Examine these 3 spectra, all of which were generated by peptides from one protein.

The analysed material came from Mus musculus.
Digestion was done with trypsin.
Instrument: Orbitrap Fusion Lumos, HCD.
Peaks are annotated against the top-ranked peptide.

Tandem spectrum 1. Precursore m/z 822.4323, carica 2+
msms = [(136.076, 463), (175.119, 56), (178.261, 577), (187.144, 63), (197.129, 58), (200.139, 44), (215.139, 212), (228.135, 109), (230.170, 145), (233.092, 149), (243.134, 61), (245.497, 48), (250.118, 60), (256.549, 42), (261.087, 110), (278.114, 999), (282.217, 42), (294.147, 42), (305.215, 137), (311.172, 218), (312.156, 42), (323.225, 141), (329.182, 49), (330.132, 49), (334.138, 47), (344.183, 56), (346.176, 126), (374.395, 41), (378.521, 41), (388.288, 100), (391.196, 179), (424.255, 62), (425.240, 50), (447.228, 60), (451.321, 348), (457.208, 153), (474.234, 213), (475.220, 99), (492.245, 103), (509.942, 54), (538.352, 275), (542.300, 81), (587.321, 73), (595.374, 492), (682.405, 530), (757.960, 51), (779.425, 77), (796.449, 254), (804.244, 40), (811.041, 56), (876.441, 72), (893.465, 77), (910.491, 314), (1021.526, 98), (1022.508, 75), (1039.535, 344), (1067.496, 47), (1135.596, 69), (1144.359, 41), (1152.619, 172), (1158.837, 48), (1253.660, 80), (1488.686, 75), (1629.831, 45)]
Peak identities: b2 (278.114), y4 (682.405), y3 (595.374), imm(Y) (136.076), y1 (451.321), y7 (1039.535), y6 (910.491), y2 (538.352), y5 (796.449), int NLT-18 (311.172), b4-18 (474.234), int LT (215.139), b3 (391.196), y8 (1152.619), whole tag (305.215), b2-17 (261.087), int NL (228.135), b4 (492.245), b4-17 (475.220), y7-18 (1021.526), y9 (1253.660), y5-17 (779.425), y6-17 (893.465), y7-17 (1022.508), b5-18 (587.321), y8-17 (1135.596), int LT-28 (187.144), int LE (243.134), a2 (250.118), int LT-18 (197.129), int TLE (344.183), int NLT (329.182), int NL-28 (200.139)
Likeliest peptide: YNLTLENNSGSK(tmtpro)
Match confidence: firm, 99%

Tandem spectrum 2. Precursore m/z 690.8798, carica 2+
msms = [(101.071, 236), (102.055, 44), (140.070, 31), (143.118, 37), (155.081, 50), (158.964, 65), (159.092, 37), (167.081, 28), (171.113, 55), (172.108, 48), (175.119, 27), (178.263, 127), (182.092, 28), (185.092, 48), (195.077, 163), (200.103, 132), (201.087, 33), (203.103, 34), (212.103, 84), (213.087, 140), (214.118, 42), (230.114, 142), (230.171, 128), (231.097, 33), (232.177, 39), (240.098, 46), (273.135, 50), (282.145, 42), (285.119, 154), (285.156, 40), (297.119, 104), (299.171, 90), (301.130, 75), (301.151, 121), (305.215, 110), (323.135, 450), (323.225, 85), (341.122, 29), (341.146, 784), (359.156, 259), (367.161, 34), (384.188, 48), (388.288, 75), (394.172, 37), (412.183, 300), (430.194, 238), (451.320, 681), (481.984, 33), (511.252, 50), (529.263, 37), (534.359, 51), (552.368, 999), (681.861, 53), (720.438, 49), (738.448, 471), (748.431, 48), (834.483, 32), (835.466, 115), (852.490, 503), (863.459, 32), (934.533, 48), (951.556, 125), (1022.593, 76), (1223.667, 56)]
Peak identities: y2 (552.368), b3-18 (341.146), y1 (451.320), y4 (852.490), y3 (738.448), b4-18 (412.183), b3 (359.156), b4 (430.194), imm(Q) (101.071), int TQ (230.114), b2-18 (213.087), int QA (200.103), y5 (951.556), int TQA (301.151), y4-17 (835.466), whole tag (305.215), int QAV (299.171), int TQ-18 (212.103), y6 (1022.593), int NW (301.130), int AV (171.113), y2-18 (534.359), int NW-28 (273.135), b5-18 (511.252), y3-18 (720.438), y5-17 (934.533), int QA-28 (172.108), a1 (102.055), int VN (214.118), int AVN (285.156), imm(W) (159.092), int AV-28 (143.118), b5 (529.263), a2 (203.103), b2 (231.097), y4-18 (834.483)
Likeliest peptide: ETQAVNWTK(tmtpro)
Match confidence: firm, 99%

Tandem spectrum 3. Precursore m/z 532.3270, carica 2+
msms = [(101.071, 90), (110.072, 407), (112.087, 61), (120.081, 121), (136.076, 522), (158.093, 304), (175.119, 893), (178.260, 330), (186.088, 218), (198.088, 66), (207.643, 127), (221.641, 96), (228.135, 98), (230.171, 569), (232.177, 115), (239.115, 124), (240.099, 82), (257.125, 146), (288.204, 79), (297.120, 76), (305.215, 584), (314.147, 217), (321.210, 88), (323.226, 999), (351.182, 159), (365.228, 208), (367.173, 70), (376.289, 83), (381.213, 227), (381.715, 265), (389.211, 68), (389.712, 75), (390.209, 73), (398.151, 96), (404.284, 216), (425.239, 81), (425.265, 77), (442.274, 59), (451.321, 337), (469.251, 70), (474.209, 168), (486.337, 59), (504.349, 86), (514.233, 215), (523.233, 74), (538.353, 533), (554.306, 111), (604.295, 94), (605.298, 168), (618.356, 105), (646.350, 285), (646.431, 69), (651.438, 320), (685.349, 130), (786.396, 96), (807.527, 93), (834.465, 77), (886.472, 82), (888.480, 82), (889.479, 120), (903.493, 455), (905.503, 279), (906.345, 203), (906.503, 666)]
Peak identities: whole tag (305.215), y2 (538.353), y1 (451.321), y3 (651.438), a2 (158.093), b2 (186.088), b4 (314.147), b3 (257.125), b3-18 (239.115), y5 (807.527), b3-17 (240.099), b4-17 (297.120)
Likeliest peptide: NAAGVISK(tmtpro)
Match confidence: firm, 99%

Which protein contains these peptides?
Titin (Ttn, A2ASS6).